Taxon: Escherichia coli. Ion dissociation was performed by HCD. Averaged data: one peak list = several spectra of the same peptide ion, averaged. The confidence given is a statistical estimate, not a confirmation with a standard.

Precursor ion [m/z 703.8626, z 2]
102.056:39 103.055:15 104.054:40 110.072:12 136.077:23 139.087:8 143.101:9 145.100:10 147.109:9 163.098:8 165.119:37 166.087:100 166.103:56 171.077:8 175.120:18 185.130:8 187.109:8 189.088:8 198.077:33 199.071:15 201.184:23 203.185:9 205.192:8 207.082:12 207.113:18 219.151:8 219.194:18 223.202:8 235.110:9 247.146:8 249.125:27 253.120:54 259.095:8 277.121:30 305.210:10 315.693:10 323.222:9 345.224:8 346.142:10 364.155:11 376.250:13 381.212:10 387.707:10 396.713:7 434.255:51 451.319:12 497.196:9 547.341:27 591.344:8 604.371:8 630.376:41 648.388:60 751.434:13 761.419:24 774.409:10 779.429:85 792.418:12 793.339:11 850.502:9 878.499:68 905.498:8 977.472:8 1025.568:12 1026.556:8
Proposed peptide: [iTRAQ8plex]-ELTMVFESF (0.99)
Molecular formula: C58[13C]7H99N12[15N]O19S
Monoisotopic mass: 1405.7106 Da
Matched intensity: 57%
Bond coverage: 8 of 8
Protein match: RNase adapter protein RapZ (rapZ, P0A894)
Location: 159-167
Species: Escherichia coli
Residues the ladder does not order: none
Matched peaks:
102.056 E immonium
104.054 M immonium
166.087 y1
219.151 internal VF-CO
235.110 y2-H2O
247.146 internal VF
249.125 internal FE-CO
253.120 y2
277.121 internal FE
305.210 tag ion
364.155 y3-H2O
434.255 b1
547.341 b2
630.376 b3-H2O
648.388 b3
751.434 a4
761.419 b4-H2O
779.429 b4
850.502 a5
878.499 b5
1025.568 b6
1026.556 b6 iso1